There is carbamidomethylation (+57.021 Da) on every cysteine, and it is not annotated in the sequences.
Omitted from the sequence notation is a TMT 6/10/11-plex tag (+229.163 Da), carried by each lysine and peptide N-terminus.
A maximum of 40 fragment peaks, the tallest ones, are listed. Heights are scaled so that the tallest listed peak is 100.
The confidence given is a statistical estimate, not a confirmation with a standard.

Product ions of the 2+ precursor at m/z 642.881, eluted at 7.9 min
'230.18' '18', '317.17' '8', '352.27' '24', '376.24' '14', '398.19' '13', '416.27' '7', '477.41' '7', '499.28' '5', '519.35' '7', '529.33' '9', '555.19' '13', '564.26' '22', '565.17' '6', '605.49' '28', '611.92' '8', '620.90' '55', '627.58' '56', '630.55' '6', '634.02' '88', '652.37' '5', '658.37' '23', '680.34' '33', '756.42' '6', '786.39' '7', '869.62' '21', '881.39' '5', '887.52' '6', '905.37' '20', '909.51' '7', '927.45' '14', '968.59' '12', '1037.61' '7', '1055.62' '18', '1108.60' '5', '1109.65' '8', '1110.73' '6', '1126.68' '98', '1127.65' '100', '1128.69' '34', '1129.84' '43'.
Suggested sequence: SVLEQTK, carrying a sodium ion in place of a proton (+21.982 Da) at an undetermined site
P(correct): 0.90
Alternatives: n/a
Precursor neutral mass: 1283.747 Da
Peak annotations:
376.24 y(1)
477.41 y(2)
605.49 y(3)
756.42 y(4)
869.62 y(5)
968.59 y(6)
317.17 b(1)
416.27 b(2)
529.33 b(3)
680.34 b(4)
909.51 b(6)
398.19 b(2)-H2O
652.37 a(4)
881.39 a(6)
634.02 p-H2O^2+

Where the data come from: The analysed material came from Homo sapiens. Conditions of this sample: material: cell line lysate. Enzyme used for proteolysis: trypsin. Spectra from Orbitrap Fusion, fragmentation method CID. Low-resolution MS/MS; allow 0.5 m/z on fragment masses.